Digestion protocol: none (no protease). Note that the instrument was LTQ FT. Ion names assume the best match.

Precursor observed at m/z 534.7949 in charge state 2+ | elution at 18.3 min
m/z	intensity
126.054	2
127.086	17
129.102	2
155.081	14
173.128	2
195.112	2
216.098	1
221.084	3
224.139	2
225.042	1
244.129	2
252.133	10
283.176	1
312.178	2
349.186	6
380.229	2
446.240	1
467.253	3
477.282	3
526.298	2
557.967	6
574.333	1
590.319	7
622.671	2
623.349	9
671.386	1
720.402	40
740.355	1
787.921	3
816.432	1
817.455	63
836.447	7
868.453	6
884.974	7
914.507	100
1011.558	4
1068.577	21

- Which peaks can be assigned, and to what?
  244.129 is y2, 526.298 is y5, 623.349 is y6, 312.178 is y6++, 720.402 is y7, 817.455 is y8, 914.507 is y9, 1011.558 is y10, 155.081 is b2, 252.133 is b3, 349.186 is b4, 446.240 is b5, 127.086 is a2, 224.139 is a3, 1068.577 is parent, 195.112 is int(PP), 283.176 is int(PGK), 380.229 is int(PPGK), 477.282 is int(PPPGK), 574.333 is int(PPPPGK)

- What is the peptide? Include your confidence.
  {"GPPPPPPGKPQ": 0.99}

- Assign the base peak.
  m/z: 914.507 | Ion: y9 | Description: the last 9 residues (PPPPPGKPQ), charge 1+

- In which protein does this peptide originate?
  Salivary acidic proline-rich phosphoprotein 1/2 (PRH1, P02810), residues 137 to 147.

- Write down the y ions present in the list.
  y2, y5, y6, y7, y8, y9 and y10.

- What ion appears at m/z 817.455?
  m/z 817.455 is assigned as y8, that is, the last 8 residues (PPPPGKPQ), charge 1+.